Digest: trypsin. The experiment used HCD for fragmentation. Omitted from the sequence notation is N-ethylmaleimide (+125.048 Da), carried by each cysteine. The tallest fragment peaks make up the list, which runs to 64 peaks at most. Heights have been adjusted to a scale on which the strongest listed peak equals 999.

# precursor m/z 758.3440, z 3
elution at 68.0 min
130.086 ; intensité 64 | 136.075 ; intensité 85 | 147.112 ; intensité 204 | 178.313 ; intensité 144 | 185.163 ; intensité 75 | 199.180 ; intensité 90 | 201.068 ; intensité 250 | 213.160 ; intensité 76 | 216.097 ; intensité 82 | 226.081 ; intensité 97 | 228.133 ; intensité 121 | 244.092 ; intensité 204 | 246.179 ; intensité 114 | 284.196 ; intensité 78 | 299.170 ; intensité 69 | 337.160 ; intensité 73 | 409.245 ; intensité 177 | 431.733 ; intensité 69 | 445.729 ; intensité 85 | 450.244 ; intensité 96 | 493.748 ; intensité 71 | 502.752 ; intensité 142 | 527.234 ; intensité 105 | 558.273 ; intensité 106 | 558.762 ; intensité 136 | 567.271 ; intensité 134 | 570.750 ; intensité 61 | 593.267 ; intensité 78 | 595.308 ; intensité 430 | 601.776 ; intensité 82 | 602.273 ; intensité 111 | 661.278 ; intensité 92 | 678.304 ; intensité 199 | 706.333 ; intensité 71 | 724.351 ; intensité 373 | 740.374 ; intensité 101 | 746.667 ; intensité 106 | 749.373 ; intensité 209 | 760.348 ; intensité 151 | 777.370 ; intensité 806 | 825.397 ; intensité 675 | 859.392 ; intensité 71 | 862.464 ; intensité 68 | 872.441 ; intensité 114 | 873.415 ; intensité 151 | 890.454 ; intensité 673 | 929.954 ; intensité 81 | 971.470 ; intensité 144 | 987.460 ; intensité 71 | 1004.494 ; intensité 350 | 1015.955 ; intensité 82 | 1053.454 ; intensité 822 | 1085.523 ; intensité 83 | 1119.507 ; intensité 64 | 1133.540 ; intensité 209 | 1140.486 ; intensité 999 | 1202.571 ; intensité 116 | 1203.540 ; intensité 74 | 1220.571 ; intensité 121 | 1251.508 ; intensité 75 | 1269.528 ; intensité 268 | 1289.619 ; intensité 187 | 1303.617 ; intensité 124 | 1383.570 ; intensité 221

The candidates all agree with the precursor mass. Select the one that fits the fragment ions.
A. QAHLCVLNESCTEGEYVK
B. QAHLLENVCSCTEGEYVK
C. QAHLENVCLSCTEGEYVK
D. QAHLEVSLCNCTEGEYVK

QAHLCVLNESCTEGEYVK, labeled A. b and y ions matched in the spectrum: 23 for A, 15 for B, 15 for C and 11 for D.

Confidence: 99%
Annotation: 130.086 y1-NH3 | 136.075 Imm-Y | 147.112 y1 | 185.163 VL-CO internal | 213.160 VL internal | 216.097 NE-CO internal | 226.081 NE-H2O internal | 228.133 LN internal | 244.092 NE internal | 246.179 y2 | 337.160 b3 | 409.245 y3 | 445.729 b7(2+) | 450.244 b4 | 493.748 b8-H2O(2+) | 502.752 b8(2+) | 527.234 y8(2+) | 558.273 b9-H2O(2+) | 558.762 b9-NH3(2+) | 567.271 b9(2+) | 570.750 y9(2+) | 595.308 y5 | 602.273 b10-NH3(2+) | 661.278 b5-NH3 | 678.304 b5 | 706.333 y6-H2O | 724.351 y6 | 749.373 a6 | 760.348 b6-NH3 | 777.370 b6 | 825.397 y7 | 862.464 a7 | 872.441 b7-H2O | 890.454 b7 | 1004.494 b8 | 1053.454 y8 | 1133.540 b9 | 1140.486 y9 | 1202.571 b10-H2O | 1203.540 b10-NH3 | 1220.571 b10 | 1251.508 y10-H2O | 1269.528 y10 | 1383.570 y11